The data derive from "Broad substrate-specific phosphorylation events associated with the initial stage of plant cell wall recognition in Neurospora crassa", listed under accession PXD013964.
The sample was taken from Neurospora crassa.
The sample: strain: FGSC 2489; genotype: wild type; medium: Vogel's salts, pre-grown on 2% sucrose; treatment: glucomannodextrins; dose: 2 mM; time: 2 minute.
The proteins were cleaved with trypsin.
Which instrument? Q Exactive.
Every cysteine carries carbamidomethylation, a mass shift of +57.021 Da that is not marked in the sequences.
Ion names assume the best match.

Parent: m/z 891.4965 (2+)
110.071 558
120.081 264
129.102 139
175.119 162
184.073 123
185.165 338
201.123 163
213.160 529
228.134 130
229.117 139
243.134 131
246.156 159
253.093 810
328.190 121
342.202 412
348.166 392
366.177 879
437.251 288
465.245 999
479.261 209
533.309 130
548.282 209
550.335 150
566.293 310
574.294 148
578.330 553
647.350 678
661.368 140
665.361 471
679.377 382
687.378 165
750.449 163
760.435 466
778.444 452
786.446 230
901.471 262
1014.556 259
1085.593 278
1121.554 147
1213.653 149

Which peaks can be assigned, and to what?
175.119 is y1, 185.165 is a2, 213.160 is b2, 246.156 is y2, 342.202 is b3, 574.294 is y5, 679.377 is b6-18, 687.378 is y6, 786.446 is y7, 901.471 is y8, 1014.556 is y9, 1085.593 is y10, 1213.653 is y11

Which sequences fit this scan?
VLEVQQALDVIQAEAR
Confidence: near certain, 99%

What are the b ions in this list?
b2 and b3.

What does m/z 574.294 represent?
That's y5 at m/z 574.294, in other words the last 5 residues (QAEAR), charge 1+.

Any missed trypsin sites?
No missed cleavages.